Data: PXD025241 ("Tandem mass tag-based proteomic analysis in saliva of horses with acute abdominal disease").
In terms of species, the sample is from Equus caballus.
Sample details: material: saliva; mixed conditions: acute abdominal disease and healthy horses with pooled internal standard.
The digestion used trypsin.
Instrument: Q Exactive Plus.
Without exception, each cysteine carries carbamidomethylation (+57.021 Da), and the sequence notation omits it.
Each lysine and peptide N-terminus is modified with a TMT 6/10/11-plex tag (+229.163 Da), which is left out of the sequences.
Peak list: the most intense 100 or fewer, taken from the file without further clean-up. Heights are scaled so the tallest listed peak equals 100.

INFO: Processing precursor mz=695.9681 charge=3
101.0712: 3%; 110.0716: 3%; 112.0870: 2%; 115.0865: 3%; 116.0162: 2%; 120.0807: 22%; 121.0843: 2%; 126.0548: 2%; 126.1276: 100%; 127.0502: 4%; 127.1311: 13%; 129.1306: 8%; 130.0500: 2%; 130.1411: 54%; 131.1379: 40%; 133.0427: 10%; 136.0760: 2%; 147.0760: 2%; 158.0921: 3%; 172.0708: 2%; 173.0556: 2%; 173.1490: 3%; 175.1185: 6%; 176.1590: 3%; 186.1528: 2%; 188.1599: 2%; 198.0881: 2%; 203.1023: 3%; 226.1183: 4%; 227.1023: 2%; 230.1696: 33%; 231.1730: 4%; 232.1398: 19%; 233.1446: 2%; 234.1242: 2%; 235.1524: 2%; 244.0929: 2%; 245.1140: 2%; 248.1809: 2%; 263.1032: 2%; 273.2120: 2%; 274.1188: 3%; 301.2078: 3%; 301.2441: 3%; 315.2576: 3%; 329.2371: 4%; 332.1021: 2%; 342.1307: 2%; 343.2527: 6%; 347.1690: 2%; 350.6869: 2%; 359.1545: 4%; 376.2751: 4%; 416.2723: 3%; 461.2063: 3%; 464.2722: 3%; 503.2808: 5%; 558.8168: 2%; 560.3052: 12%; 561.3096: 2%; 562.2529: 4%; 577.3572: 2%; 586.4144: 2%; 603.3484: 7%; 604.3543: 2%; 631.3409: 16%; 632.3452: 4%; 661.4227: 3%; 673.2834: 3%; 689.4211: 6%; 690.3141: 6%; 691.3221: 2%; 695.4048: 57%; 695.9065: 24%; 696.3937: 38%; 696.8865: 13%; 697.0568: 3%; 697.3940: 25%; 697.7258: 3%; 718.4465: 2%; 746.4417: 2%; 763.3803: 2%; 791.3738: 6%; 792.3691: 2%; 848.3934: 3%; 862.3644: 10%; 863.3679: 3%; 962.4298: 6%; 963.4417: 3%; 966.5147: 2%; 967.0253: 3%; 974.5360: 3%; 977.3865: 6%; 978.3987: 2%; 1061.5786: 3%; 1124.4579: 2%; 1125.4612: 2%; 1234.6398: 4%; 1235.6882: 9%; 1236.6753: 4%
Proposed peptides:
1) LCGACGNFDGDQTNDGR: 99%
Modified residues: only the fixed ones | Calculated monoisotopic mass: 2084.8843 Da | Error: -0.9 ppm | Matched intensity: 61% | Bond coverage: 15 of 16 | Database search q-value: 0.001 | From protein: Fc gamma binding protein (FCGBP, A0A3Q2I7S8) | Protein positions: 2665-2681 | Taxon: Equus caballus | Order not shown by the fragments: G10-D11
Explained peaks: {"101.0712": "immonium Q", "112.0870": "immonium R-NH3", "120.0807": "immonium F", "121.0843": "immonium F isotope", "126.1276": "reporter ion", "127.1311": "reporter ion", "129.1306": "reporter ion", "130.1411": "reporter ion", "131.1379": "reporter ion", "133.0427": "immonium C(cam)", "158.0921": "y1-NH3", "172.0708": "int. GN", "173.0556": "int. DG", "175.1185": "y1", "230.1696": "tag ion", "231.1730": "tag ion isotope", "232.1398": "y2", "233.1446": "y2 isotope", "244.0929": "int. DQ", "263.1032": "int. FD", "315.2576": "a1", "332.1021": "int. CGN", "343.2527": "b1", "347.1690": "y3", "461.2063": "y4", "503.2808": "b2", "560.3052": "b3", "561.3096": "b3 isotope", "562.2529": "y5", "603.3484": "a4", "604.3543": "a4 isotope", "631.3409": "b4", "632.3452": "b4 isotope", "673.2834": "y6-NH3", "690.3141": "y6", "691.3221": "y6 isotope", "763.3803": "a5", "791.3738": "b5", "848.3934": "b6", "862.3644": "y8", "863.3679": "y8 isotope", "962.4298": "b7", "963.4417": "b7 isotope", "977.3865": "y9", "978.3987": "y9 isotope", "1124.4579": "y10", "1125.4612": "y10 isotope"}